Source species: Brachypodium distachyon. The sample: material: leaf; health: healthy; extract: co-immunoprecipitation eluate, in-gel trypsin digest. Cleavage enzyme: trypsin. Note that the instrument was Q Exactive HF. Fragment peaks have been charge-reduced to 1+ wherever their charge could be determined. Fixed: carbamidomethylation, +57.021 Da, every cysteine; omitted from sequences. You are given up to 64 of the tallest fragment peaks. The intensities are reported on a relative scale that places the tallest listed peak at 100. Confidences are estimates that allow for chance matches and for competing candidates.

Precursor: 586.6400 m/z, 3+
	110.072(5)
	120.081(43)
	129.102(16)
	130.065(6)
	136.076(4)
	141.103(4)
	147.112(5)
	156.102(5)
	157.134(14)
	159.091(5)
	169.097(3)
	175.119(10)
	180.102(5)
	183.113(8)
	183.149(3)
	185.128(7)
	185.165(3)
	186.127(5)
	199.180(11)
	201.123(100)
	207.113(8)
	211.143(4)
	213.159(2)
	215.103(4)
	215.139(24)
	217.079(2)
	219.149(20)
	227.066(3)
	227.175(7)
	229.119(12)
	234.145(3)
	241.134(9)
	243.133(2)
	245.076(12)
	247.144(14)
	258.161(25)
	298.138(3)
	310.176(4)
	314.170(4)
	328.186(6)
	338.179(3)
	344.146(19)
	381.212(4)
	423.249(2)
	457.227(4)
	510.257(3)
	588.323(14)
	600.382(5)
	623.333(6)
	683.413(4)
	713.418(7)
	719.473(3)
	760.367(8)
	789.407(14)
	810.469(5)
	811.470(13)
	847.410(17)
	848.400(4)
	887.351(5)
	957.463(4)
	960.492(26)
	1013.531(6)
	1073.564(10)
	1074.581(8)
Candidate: DIEDVIILSGDHLYR, confident
Mods: none
Calculated monoisotopic mass: 1756.8996 Da
Mass error: -0.8 ppm
Matched intensity: 38%
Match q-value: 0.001
Organism: Brachypodium distachyon
Observed mass: 1756.898 Da
Order not shown by the fragments: D1-I2, E3-I6, G10-D11, H12-L13
Peak identities:
175.119,y1
338.179,y2
588.323,y4
760.367,y6
847.410,y7
960.492,y8
1073.564,y9
229.119,b2
201.123,a2
328.186,DVI internal
344.146,EDV internal
457.227,IEDV internal
110.072,immonium H
136.076,immonium Y